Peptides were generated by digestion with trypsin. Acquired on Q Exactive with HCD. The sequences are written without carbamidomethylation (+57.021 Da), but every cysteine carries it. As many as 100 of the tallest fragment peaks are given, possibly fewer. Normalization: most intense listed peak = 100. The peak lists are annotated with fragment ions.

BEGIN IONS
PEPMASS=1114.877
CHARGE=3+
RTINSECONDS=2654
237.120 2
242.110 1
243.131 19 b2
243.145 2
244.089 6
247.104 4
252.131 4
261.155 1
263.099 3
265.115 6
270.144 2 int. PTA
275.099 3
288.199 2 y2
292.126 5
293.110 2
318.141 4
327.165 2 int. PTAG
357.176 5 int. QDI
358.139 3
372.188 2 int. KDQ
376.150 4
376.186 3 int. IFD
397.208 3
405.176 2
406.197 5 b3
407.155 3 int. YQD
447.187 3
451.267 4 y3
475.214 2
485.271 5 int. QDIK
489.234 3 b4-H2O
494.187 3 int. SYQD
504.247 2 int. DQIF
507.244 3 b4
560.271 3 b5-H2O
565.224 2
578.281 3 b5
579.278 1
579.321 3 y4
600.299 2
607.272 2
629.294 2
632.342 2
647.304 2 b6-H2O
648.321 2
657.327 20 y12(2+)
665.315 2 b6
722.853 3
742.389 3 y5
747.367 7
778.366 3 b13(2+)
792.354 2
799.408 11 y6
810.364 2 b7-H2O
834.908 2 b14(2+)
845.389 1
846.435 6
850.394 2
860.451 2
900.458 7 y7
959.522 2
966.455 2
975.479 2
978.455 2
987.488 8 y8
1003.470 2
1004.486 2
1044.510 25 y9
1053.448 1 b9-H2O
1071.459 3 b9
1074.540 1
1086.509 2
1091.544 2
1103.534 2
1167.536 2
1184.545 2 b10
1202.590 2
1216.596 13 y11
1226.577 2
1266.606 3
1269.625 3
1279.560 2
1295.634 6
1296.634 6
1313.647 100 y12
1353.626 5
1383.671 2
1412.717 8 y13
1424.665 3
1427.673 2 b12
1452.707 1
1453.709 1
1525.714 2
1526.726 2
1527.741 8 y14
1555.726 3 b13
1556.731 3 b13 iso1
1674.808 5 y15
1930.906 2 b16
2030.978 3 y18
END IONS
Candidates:
- LEYTASYQDIKDQIFDVPTAGSTGYQYLR	0.99
Modified residues: none
Intensity explained: 67%
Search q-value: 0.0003
Observed mass: 3341.609 Da
Order not fixed by the main ion series: L1-E2, Y7-D9, T19-A20, L28-R29